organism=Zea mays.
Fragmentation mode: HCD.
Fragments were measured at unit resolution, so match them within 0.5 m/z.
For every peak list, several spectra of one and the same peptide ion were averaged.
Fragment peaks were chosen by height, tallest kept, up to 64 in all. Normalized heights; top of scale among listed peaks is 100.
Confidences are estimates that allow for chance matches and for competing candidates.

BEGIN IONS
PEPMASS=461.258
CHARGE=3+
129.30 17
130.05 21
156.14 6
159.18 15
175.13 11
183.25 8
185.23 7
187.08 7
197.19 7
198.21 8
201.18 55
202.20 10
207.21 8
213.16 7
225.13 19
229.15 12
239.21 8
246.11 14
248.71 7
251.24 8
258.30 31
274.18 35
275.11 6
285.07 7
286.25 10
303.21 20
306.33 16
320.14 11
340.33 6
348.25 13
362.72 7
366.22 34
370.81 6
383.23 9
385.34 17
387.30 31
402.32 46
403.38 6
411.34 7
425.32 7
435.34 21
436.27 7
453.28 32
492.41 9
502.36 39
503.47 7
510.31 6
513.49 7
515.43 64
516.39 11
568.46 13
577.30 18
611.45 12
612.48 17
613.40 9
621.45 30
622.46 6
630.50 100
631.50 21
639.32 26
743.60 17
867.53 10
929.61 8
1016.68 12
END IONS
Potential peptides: {"DLHSWLDLVRK": "almost certain"}
Mods: none
Molecular formula: C63H100N18O17
Backbone bonds with an ion: 8 of 10
Order taken from the database: D1-L2, R10-K11
Ion assignments: y1-NH3 = 130.05; immonium W = 159.18; a2 = 201.18; b2 = 229.15; y4++ = 258.30; y2-NH3 = 286.25; y2 = 303.21; b5++ = 320.14; b3-H2O = 348.25; b3 = 366.22; y3-NH3 or y9+++ = 385.34; y3 = 402.32; y3 iso1 = 403.38; b4-H2O = 435.34; b4-H2O iso1 = 436.27; b4 = 453.28; y4 = 515.43; y4 iso1 = 516.39; y9-H2O++ = 568.46; y9++ = 577.30; y5 = 630.50; y5 iso1 = 631.50; b5 = 639.32; y6 = 743.60; b7 = 867.53; y7 = 929.61; y8 = 1016.68